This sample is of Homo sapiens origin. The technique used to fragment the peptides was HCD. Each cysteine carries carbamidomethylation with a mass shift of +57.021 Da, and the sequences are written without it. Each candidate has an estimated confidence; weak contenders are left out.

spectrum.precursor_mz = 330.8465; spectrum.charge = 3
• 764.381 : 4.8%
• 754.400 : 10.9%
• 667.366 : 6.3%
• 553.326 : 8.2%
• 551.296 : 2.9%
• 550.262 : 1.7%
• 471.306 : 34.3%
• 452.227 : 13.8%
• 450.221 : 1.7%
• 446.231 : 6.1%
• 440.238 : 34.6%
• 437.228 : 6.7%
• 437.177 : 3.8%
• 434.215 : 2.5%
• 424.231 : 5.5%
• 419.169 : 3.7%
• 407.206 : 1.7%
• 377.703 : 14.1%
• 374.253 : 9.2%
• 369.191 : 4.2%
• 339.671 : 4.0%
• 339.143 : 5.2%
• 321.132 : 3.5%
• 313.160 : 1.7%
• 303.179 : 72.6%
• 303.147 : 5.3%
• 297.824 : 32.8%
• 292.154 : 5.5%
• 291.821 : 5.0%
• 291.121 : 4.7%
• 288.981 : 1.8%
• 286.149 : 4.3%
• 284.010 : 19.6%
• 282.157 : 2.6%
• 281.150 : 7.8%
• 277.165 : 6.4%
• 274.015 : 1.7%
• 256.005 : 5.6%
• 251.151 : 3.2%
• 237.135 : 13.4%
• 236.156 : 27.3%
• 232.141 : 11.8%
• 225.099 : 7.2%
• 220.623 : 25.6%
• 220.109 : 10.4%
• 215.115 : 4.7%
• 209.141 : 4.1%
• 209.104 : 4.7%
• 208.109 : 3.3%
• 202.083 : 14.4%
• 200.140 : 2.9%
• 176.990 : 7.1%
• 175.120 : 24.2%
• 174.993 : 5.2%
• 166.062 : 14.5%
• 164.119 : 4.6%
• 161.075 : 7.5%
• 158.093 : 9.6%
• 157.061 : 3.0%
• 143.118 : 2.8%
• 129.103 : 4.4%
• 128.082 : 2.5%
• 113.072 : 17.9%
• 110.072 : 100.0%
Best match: VHSNLHAGR
Assignment confidence: almost certain, 99%
Other candidates: nothing close
Modifications: none; Formula: C41H67N17O12; Matched intensity: 65%; Bond coverage: 8 of 8; Source protein: Basic helix-loop-helix ARNT-like protein 2 (BMAL2, Q8WYA1); Protein's organism: Homo sapiens; Order taken from the database: none
Marked peaks:
  175.12 y1
  232.14 y2
  303.18 y3
  440.24 y4
  220.62 y4++
  553.33 y5
  277.17 y5++
  667.37 y6
  754.40 y7
  377.70 y7++
  446.23 y8++
  297.82 y8+++
  237.14 b2
  551.30 b5
  158.09 y1-NH3
  215.12 y2-NH3
  286.15 y3-NH3
  369.19 y7-NH3++
  437.23 y8-H2O++
  209.14 a2
  202.08 int. SN
  209.10 int. HA
  225.10 int. HS
  251.15 int. LH
  321.13 int. HSN-H2O
  339.14 int. HSN
  452.23 int. HSNL
  110.07 imm. H